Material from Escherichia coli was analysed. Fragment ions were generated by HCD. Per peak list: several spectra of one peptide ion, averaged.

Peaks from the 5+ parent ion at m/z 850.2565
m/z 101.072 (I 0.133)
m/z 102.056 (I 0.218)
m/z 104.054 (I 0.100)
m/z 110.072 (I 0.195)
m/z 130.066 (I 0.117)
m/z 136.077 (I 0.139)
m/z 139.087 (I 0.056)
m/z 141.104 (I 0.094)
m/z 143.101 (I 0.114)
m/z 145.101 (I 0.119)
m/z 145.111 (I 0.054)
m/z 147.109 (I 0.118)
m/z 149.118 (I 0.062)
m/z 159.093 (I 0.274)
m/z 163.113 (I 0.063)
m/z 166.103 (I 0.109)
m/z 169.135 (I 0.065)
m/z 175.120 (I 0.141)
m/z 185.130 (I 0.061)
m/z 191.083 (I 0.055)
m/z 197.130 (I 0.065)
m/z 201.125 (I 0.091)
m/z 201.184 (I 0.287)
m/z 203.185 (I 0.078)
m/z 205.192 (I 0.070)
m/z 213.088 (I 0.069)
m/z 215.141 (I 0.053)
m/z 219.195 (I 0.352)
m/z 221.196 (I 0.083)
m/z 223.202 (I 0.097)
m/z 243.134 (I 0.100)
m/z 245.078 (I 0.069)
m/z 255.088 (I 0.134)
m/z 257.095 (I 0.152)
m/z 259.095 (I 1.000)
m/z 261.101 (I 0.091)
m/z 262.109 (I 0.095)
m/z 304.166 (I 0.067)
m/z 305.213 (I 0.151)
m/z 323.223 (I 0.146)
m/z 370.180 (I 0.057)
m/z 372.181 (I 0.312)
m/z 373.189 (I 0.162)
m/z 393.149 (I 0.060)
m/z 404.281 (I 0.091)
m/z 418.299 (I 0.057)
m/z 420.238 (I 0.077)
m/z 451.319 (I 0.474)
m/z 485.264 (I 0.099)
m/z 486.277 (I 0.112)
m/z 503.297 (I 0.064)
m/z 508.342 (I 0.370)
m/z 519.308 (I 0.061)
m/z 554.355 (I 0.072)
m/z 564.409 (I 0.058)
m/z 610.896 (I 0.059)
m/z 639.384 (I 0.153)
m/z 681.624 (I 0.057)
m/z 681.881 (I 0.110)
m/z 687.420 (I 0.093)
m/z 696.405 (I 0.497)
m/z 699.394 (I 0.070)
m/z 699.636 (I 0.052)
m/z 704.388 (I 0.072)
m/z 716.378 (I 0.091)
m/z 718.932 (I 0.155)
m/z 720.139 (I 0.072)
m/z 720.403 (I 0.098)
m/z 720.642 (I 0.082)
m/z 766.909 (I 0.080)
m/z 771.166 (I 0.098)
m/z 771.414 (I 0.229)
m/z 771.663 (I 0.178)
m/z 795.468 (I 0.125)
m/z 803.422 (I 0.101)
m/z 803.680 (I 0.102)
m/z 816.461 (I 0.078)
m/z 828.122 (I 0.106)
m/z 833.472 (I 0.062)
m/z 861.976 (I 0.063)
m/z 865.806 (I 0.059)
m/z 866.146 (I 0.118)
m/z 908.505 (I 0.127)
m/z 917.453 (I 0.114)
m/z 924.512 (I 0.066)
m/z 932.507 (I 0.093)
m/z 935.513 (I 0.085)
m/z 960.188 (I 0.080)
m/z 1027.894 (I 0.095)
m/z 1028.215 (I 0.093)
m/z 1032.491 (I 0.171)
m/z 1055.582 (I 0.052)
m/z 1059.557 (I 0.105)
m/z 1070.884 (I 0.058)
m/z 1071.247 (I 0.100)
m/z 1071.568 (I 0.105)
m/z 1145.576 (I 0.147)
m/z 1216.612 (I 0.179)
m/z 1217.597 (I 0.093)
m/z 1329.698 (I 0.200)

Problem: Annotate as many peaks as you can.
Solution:
mz,ion
451.32,y1 +K[iTRAQ8plex]
508.34,y2 +G
639.38,y3 +M
696.41,y4 +G
795.47,y5 +V
924.51,y6 +E
519.31,y7++ +L
704.39,y17+++
420.24,b1 +[iTRAQ8plex]-D
554.36,b5++
610.90,b6++ +I
718.93,b8++ +TD
828.12,b17+++
865.81,b18+++ +I
908.51,b19+++ +Q
1027.89,b23+++
1070.88,b24+++ +E
372.18,int ELE
101.07,imm(Q)
102.06,imm(E)
104.05,imm(M)
110.07,imm(H)
159.09,imm(W)
305.21,whole tag
373.19,int ELE isotope
866.15,b18+++ isotope
1028.22,b23+++ isotope

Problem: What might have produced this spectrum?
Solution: [iTRAQ8plex]-DK[iTRAQ8plex]LAAITDWTAENVHHAIQATADELEVGMGK[iTRAQ8plex]
Posterior probability: 99%

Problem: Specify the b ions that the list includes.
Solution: b1, b5, b6, b8, b17, b18, b19, b23 and b24.

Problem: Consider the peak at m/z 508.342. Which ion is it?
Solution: That peak, m/z 508.342, is y2: the last 2 residues (GK), charge 1+.